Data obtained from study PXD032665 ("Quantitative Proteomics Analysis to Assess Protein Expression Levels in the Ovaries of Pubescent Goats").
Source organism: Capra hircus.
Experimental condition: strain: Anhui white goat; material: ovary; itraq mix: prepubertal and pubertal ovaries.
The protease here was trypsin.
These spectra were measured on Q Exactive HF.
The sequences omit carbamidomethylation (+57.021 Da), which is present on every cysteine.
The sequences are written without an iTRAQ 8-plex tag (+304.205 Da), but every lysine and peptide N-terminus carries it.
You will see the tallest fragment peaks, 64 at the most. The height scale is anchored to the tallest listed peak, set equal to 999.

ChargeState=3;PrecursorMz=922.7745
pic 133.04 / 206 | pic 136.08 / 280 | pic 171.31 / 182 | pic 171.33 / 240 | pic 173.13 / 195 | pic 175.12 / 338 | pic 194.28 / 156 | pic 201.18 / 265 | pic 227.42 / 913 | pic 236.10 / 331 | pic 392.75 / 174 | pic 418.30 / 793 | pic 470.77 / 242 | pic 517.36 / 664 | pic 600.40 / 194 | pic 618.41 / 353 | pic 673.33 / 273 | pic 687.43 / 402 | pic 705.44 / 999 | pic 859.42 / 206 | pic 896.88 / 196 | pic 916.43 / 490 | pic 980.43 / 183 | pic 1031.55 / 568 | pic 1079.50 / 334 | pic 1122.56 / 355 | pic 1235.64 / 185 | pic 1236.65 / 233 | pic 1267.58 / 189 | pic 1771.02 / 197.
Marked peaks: imm C(cam) at 133.04; imm Y at 136.08; y1 at 175.12; b1 at 418.30; b2 at 517.36; b3-H2O at 600.40; b3 at 618.41; b4-H2O at 687.43; b4 at 705.44; y8-CH4SO at 916.43; y8 at 980.43; b7 at 1122.56; b8 at 1235.64; b8 isotope at 1236.65
Candidate sequences:
- LVTSPCCIVTSTYGWTANM(ox)ER (90%)
PTMs: oxidation on M19 | Theoretical neutral mass: 2765.3130 Da | Precursor mass error: -4.1 ppm | Observed mass: 2765.302 Da